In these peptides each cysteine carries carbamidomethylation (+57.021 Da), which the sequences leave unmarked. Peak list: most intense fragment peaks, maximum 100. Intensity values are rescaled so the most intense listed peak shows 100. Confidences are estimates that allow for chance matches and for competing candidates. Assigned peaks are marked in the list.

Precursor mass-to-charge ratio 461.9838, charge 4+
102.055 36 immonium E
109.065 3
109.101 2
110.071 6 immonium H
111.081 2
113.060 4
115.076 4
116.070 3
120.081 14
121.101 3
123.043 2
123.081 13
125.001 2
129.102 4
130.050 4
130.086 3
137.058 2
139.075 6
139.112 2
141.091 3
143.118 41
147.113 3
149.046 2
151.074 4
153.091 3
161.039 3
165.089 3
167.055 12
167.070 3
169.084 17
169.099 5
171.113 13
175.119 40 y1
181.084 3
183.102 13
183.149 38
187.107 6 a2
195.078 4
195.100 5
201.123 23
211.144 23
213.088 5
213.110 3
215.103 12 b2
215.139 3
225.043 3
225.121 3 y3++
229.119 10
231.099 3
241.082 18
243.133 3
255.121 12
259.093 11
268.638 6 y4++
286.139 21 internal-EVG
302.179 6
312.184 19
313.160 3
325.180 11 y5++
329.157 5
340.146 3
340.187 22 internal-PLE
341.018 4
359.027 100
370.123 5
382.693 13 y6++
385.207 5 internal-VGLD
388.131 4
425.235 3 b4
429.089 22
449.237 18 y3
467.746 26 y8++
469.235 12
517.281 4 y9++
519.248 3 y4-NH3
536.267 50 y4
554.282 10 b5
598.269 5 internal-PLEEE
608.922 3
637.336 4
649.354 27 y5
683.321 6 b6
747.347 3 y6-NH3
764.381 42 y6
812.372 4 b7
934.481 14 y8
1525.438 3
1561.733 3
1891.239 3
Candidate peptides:
#1 VDPLEEEVGLDISHHR: 99%
Modifications: none
Calculated monoisotopic mass: 1843.9064 Da
Precursor mass error: -0.2 ppm
Explained intensity: 41%
Bond coverage: 11 of 15
Organism: Phaeodactylum tricornutum
Residues the ladder does not order: V1-D2, P3-L4, G9-L10

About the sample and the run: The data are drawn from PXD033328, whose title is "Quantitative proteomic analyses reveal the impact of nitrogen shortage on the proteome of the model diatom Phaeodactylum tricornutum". The sample comes from Phaeodactylum tricornutum. The study provides a reference proteome of the model diatom Phaeodactylum tricornutum under nitrogen shortage. Cells were grown for 7 days in triplicate flasks in nitrogen-rich (10N10P) or nitrate-free (00N10P) artificial seawater medium, and proteomes were compared by label-free quantitative proteomics. Recorded for this sample: strain: Pt1 CCMP2561; material: cells; time: 7 days. Peptides were generated by digestion with trypsin. Setup: Q Exactive HF, HCD.